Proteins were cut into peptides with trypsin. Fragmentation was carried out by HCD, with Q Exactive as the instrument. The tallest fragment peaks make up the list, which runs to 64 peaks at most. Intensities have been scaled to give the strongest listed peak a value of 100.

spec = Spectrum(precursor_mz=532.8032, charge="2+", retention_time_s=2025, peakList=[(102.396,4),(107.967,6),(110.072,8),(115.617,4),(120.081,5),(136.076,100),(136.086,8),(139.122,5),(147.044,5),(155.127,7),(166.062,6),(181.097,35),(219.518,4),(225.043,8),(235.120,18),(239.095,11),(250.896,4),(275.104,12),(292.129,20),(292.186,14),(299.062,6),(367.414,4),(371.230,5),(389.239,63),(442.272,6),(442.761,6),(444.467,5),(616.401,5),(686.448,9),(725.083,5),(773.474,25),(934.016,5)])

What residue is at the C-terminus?
K = lysine.

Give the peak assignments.
110.072 is imm(H) | 136.076 is imm(Y) | 155.127 is y1 | 235.120 is int(PH) | 275.104 is b2-17 | 292.129 is b2 | 292.186 is y2 | 371.230 is y3-18 | 389.239 is y3 | 442.761 is y8-17^2 | 686.448 is y6 | 773.474 is y7

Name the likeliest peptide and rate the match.
YQSALLPHK[Label:13C(6)15N(2)] (99%)

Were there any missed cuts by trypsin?
No missed cleavages.

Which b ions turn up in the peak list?
b2.